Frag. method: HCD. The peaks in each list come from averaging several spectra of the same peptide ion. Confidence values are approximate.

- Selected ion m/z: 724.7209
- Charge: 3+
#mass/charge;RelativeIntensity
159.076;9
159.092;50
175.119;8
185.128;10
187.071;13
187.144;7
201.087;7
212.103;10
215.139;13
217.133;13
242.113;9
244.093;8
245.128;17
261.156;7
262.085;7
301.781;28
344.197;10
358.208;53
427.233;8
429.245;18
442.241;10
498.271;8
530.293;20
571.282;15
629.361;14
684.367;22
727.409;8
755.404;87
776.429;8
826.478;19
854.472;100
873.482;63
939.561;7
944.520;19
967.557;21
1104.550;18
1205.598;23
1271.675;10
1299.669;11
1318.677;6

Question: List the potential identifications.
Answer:
* RVADELAVITC[Carbamidomethyl]APFVTAPNK - 99%

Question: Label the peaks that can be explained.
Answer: 159.08 is internal AD-28; 185.13 is internal LA; 187.07 is internal AD; 187.14 is internal IT-28; 212.10 is internal PN; 215.14 is internal IT; 217.13 is internal PF-28; 245.13 is internal PF; 261.16 is y2; 262.09 is internal TC[Carbamidomethyl]; 344.20 is internal PFV; 358.21 is y3; 429.25 is y4; 442.24 is b4; 530.29 is y5; 571.28 is b5; 629.36 is y6; 684.37 is b6; 727.41 is a7; 755.40 is b7; 776.43 is y7; 826.48 is a8; 854.47 is b8; 873.48 is y8; 939.56 is a9; 944.52 is y9; 967.56 is b9; 1104.55 is y10; 1205.60 is y11; 1271.68 is a12; 1299.67 is b12; 1318.68 is y12

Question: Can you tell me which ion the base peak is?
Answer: It is b8 at m/z 854.472: the first 8 residues (RVADELAV), charge 1+.